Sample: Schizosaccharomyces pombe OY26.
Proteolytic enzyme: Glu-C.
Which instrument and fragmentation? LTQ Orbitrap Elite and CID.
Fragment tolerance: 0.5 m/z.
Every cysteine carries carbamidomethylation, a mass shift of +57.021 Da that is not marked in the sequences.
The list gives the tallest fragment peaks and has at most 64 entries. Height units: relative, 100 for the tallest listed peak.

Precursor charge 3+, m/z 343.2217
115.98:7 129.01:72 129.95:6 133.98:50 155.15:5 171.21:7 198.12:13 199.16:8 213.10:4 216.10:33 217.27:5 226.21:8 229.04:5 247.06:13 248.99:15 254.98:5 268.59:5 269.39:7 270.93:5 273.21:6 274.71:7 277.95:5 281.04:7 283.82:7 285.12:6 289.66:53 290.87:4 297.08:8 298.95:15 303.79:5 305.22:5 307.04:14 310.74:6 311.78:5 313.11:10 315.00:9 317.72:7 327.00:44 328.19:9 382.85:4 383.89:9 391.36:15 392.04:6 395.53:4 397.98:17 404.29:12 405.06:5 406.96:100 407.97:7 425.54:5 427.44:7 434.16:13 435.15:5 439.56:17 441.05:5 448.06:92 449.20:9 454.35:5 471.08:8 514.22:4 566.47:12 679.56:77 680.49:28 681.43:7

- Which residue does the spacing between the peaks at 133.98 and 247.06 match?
  The peaks are 113.08 apart, matching leucine or isoleucine (L/I) with residue mass 113.08.

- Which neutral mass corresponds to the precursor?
  1026.643 Da; that is (m/z − 1.00728) times 3.

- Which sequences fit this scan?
  SKPKKVLLD [99%]

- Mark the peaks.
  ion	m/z
y1-H2O	115.98
y1	133.98
b2-H2O	198.12
b2	216.10
y2-H2O	229.04
y2	247.06
b8³⁺	298.95
b3	313.11
b7²⁺	391.36
y7²⁺	406.96
b8²⁺	448.06

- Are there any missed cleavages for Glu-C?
  None present.

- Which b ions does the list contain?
  b2, b3, b7 and b8.